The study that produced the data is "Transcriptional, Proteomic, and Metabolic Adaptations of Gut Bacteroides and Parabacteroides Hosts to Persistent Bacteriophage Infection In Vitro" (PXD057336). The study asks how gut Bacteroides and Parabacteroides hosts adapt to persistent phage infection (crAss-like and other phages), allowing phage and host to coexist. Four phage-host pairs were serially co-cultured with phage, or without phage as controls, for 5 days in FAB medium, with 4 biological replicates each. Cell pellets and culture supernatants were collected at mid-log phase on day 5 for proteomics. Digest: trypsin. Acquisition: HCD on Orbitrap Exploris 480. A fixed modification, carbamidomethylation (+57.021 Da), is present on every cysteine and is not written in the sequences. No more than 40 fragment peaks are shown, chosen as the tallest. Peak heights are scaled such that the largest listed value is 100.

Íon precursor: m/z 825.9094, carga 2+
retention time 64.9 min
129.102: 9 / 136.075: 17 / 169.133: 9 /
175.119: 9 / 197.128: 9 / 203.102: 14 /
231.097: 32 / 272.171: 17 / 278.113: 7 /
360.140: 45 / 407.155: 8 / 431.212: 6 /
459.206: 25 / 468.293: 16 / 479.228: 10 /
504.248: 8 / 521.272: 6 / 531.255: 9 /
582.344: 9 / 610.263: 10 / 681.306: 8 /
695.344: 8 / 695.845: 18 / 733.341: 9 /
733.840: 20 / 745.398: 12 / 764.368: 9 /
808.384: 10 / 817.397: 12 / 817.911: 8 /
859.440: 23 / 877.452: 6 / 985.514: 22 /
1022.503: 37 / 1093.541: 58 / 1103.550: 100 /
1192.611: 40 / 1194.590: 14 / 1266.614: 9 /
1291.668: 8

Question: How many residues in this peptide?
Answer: Peptide length = 14 residues.

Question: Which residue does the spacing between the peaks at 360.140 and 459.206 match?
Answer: The difference is 99.066, which corresponds to valine (V), residue mass 99.068.

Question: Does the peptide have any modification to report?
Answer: No modification to report.

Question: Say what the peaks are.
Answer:
ion	m/z
Y immonium	136.08
int. PV-CO	169.13
y1	175.12
int. PV	197.13
a2	203.10
b2	231.10
y2	272.17
int. YN	278.11
b3	360.14
a4	431.21
b4	459.21
y4	468.29
y6	745.40
prec-NH3++	817.40
y7	859.44
y8	1022.50
y9	1093.54
y10	1192.61
y11	1291.67

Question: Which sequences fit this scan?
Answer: TEEVVAYNYNPVPR
Confidence: confident

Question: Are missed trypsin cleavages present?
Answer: Zero.

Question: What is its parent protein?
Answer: Anaerobic ribonucleoside-triphosphate reductase-activating protein (nrdG, A0A412Y2L1, Bacteroides intestinalis), residues 154 to 167.